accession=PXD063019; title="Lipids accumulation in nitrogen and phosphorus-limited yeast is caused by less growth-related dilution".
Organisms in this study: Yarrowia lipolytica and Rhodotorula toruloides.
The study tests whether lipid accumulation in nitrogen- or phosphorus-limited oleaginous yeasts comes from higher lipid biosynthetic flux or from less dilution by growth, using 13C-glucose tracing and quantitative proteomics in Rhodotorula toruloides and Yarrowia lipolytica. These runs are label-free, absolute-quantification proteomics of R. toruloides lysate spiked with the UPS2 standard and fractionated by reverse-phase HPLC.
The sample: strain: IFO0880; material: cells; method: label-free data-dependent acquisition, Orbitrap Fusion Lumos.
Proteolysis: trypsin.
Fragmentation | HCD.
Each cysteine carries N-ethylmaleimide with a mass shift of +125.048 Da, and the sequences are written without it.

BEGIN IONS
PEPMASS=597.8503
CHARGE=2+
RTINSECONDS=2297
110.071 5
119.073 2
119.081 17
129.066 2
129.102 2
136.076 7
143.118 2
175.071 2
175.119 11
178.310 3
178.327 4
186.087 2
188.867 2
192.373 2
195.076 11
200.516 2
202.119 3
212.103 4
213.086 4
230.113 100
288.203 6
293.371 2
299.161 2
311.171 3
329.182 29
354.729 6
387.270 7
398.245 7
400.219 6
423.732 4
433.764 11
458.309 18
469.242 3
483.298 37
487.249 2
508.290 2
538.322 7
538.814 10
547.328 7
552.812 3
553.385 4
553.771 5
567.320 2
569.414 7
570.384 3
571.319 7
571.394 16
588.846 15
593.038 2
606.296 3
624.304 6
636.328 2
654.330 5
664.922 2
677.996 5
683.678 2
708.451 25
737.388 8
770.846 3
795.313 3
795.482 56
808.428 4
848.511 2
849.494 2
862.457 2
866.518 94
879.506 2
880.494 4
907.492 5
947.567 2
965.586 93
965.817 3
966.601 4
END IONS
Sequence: TQVASHIAVLR, confident
Modifications: none; Elemental formula: C52H91N17O15; Calculated mass: 1193.6881 Da; Backbone bonds with an ion: 10 of 10; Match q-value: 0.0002; Precursor neutral mass: 1193.686 Da
What each peak is: {"110.071": "immonium H", "175.119": "y1", "202.119": "a2", "212.103": "b2-18", "213.086": "b2-17", "230.113": "b2", "288.203": "y2", "311.171": "b3-18", "329.182": "b3", "354.729": "y6(2+)", "387.270": "y3", "398.245": "y7(2+)", "400.219": "b4", "433.764": "y8(2+)", "458.309": "y4", "469.242": "b5-18", "483.298": "y9(2+)", "487.249": "b5", "538.322": "y10-18(2+)", "538.814": "y10-17(2+)", "547.328": "y10(2+)", "571.394": "y5", "588.846": "precursor-18(2+)", "606.296": "b6-18", "624.304": "b6", "708.451": "y6", "737.388": "b7", "795.482": "y7", "808.428": "b8", "848.511": "y8-18", "849.494": "y8-17", "866.518": "y8", "879.506": "a9", "907.492": "b9", "947.567": "y9-18", "965.586": "y9"}